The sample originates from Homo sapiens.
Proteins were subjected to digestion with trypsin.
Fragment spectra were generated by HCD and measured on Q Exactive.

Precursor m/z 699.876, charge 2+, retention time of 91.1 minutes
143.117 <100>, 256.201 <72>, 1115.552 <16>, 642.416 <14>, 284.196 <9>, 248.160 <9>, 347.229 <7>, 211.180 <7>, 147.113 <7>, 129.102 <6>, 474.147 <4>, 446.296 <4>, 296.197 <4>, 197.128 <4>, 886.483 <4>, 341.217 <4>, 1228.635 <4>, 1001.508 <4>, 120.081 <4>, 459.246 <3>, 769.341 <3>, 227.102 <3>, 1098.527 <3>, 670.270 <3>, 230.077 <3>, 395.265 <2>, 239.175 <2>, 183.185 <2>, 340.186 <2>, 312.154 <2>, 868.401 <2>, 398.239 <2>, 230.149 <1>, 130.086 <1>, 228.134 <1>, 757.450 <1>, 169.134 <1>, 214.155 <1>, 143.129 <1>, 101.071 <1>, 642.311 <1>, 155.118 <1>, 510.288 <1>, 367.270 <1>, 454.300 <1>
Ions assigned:
  129.10 y1-H2O
  130.09 y1-NH3
  143.12 a1
  147.11 y1
  169.13 internal-PV-CO
  197.13 internal-PV
  228.13 internal-LN
  230.08 internal-ND
  230.15 y2-H2O
  248.16 y2
  256.20 a2
  284.20 b2
  296.20 internal-PVV
  312.15 internal-DPV
  347.23 y3
  395.27 internal-PVVV
  398.24 b3
  446.30 y4
  474.15 internal-NDED
  642.31 b5
  642.42 y6
  757.45 y7
  886.48 y8
  1001.51 y9
  1098.53 y10-NH3
  1115.55 y10
  1228.64 y11
Best hit: [+57.0215]-LLNDEDPVVVTK
Estimated probability: 85%
Next best: other (15%)
Formula: C61H103N15O22
Calculated monoisotopic mass: 1397.7402 Da
Cleavages seen: 10 of 11
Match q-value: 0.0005
Protein: Junction plakoglobin (JUP, P14923)
Location: 150-161
Protein's organism: Homo sapiens
Neutral mass: 1397.737 Da
Residues whose order the peaks leave open: P7-V8